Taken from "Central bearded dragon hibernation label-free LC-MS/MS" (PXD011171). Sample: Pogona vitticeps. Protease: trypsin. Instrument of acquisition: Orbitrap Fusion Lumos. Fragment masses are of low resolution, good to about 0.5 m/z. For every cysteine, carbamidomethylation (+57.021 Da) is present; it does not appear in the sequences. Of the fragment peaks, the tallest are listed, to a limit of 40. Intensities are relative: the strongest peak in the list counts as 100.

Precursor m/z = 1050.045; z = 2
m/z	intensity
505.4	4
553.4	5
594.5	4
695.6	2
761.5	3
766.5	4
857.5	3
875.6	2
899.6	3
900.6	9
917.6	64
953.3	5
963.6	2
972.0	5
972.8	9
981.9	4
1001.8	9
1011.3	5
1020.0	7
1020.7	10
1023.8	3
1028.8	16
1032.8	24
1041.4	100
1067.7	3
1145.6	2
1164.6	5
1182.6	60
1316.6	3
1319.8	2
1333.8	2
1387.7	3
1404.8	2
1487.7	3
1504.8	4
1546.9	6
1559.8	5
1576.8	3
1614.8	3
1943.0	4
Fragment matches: 505.4 = b5-H2O | 553.4 = y5 | 594.5 = b6 | 695.6 = b7 | 766.5 = b8 | 899.6 = y8-H2O | 900.6 = y8-NH3 or y17-H2O++ | 917.6 = y8 | 953.3 = y18++ | 972.8 = y19-H2O++ | 1032.8 = y9 | 1041.4 = parent-H2O++ | 1067.7 = b11 | 1145.6 = y10 | 1164.6 = b12-H2O | 1182.6 = b12 | 1319.8 = b13 | 1333.8 = y12 | 1404.8 = y13 | 1487.7 = y14-H2O | 1546.9 = b15 | 1559.8 = y15-NH3 | 1576.8 = y15
Hits:
- HGSKLATASTIDHARHGSPR, probability 0.99
Molecular formula: C87H143N33O28
Theoretical neutral mass: 2098.0780 Da
Intensity explained: 80%
Bonds covered: 10 of 19
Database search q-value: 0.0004
Protein match: Myelin basic protein (MBP, A0ABM5GB13)
Taxon: Pogona vitticeps
Measured neutral mass: 2098.075 Da